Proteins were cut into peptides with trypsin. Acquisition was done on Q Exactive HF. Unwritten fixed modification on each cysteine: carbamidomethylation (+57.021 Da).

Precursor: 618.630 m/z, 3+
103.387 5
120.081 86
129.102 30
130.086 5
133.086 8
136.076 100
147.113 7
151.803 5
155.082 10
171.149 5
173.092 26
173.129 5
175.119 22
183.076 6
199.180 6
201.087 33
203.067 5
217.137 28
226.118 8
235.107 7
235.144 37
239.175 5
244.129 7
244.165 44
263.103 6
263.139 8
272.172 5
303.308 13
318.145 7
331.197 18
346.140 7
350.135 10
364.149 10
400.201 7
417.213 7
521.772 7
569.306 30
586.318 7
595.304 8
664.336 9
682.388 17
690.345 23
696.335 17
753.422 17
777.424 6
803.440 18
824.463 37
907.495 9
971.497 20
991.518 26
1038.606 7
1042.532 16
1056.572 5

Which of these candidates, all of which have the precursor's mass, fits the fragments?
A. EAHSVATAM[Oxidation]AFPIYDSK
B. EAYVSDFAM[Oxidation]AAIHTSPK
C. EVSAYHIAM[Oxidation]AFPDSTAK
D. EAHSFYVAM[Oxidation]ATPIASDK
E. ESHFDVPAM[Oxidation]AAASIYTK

It is B, EAYVSDFAM[Oxidation]AAIHTSPK. Matched b and y ions by option: 3 for A, 14 for B, 1 for C, 2 for D and 7 for E.

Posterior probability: 99%
Peak labels: {"120.08": "F immonium", "129.10": "y1-H2O", "130.09": "y1-NH3", "136.08": "Y immonium", "147.11": "y1", "173.09": "a2", "183.08": "b2-H2O", "201.09": "b2", "203.07": "internal SD", "235.11": "internal AY", "235.14": "internal YV-CO", "244.17": "y2", "263.10": "internal DF", "263.14": "internal YV", "331.20": "y3", "346.14": "b3-H2O", "350.14": "internal SDF", "364.15": "b3", "521.77": "y10²⁺", "569.31": "y5", "595.30": "y11²⁺", "664.34": "y13-CH4SO²⁺", "682.39": "y6", "696.34": "y13²⁺", "753.42": "y7", "824.46": "y8", "907.50": "y9-CH4SO", "971.50": "y9", "1042.53": "y10"}